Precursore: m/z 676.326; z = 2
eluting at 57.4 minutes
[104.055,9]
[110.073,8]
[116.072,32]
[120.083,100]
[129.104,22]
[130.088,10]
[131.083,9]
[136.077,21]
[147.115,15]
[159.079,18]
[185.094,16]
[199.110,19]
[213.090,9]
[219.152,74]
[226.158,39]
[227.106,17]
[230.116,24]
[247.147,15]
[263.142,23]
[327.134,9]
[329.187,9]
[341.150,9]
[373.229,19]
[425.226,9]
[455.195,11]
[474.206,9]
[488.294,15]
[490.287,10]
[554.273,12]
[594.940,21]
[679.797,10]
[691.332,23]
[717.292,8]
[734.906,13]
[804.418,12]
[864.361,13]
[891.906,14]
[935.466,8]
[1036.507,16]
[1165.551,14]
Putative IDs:
1. DPNFDQFPKFP [very high]
Modified residues: none
Theoretical neutral mass: 1350.6245 Da
Share of listed intensity explained: 34%
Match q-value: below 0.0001
Fragment annotation:
[104.055,9] none
[110.073,8] none
[116.072,32] y1
[120.083,100] Imm-F
[129.104,22] none
[130.088,10] none
[131.083,9] none
[136.077,21] none
[147.115,15] none
[159.079,18] none
[185.094,16] a2
[199.110,19] none
[213.090,9] b2
[219.152,74] none
[226.158,39] none
[227.106,17] none
[230.116,24] none
[247.147,15] none
[263.142,23] y2
[327.134,9] b3
[329.187,9] none
[341.150,9] none
[373.229,19] y3-H2O
[425.226,9] none
[455.195,11] none
[474.206,9] b4
[488.294,15] y4
[490.287,10] none
[554.273,12] none
[594.940,21] none
[679.797,10] none
[691.332,23] none
[717.292,8] b6
[734.906,13] none
[804.418,12] none
[864.361,13] b7
[891.906,14] none
[935.466,8] none
[1036.507,16] none
[1165.551,14] none

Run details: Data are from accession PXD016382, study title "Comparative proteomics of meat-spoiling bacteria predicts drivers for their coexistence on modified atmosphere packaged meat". The sample: material: bacterial cells; medium: meat simulation medium; time: exponential growth phase. The enzyme used for digestion was trypsin. Spectra from Q Exactive HF-X, fragmentation method HCD.